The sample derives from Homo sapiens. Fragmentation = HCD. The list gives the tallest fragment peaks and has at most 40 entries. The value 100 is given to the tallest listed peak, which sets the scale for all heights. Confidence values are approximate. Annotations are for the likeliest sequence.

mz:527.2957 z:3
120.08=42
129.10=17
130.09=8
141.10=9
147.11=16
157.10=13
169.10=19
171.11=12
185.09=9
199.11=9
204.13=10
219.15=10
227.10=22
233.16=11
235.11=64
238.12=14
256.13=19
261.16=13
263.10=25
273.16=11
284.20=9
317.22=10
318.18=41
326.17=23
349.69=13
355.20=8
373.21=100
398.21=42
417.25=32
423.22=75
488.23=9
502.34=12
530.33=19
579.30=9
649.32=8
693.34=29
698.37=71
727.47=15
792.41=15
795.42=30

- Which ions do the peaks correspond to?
  373.21: y3 | 423.22: int. PPLD | 698.37: y6 | 398.21: y7 2+ | 120.08: F immonium | 318.18: int. GLF | 417.25: int. GLFV | 795.42: y7 | 326.17: int. PLD | 227.10: int. PE | 530.33: b5 | 169.10: int. PA | 256.13: int. PAS | 129.10: y1-H2O | 147.11: y1 | 238.12: int. PAS-H2O | 157.10: int. SP-CO | 261.16: int. LF | 349.69: y6 2+ | 502.34: a5 | 171.11: b2 | 233.16: int. LF-CO | 488.23: y4 | 141.10: int. PA-CO | 284.20: b3 | 199.11: int. PE-CO | 185.09: int. SP | 355.20: y3-H2O | 649.32: int. PPLDPE | 130.09: y1-NH3

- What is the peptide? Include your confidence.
  IGLFVPASPPLDPEK, near certain

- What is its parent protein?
  NAD-dependent protein lipoamidase sirtuin-4, mitochondrial (SIRT4, Q9Y6E7), residues 29 to 43.

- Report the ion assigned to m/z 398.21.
  The signal at m/z 398.21 corresponds to y7 2+, namely the last 7 residues (PPLDPEK), charge 2+.